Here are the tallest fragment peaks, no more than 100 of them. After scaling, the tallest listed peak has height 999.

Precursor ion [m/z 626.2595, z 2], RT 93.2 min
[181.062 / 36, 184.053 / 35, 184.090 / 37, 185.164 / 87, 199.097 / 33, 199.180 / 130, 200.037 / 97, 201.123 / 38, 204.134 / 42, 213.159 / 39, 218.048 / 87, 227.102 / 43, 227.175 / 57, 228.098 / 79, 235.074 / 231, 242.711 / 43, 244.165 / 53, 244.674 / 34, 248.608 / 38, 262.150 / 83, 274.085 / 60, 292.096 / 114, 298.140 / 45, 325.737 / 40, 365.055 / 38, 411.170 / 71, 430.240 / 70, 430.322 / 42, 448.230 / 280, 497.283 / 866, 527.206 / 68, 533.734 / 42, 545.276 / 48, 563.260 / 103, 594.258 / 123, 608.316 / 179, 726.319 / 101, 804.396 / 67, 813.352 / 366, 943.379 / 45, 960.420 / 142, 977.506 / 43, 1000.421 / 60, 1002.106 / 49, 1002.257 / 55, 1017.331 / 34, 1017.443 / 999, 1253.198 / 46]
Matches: {"SM[Oxidation]GFSYDWSR": "99%"}
Mass error: +1.5 ppm
Share of listed intensity explained: 50%
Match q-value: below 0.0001
Protein match: Leucine--tRNA ligase (leuS, Q8KBY2)
Taxon: Chlorobaculum tepidum
Stretches of unproven order: S1-M2, S9-R10
Peak identities: 262.15 -> y2, 448.23 -> y3, 563.26 -> y4, 726.32 -> y5, 813.35 -> y6, 960.42 -> y7, 1017.44 -> y8, 235.07 -> b2, 292.10 -> b3, 1000.42 -> y8-NH3, 228.10 -> b3-CH4SO, 274.09 -> b3-H2O, 594.26 -> precursor-CH4SO²⁺

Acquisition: The sample material stems from Chlorobaculum tepidum TLS. The sample: material: whole cell lysate; time: 40 hours post incubation. Protease: trypsin. Spectra were acquired by HCD fragmentation.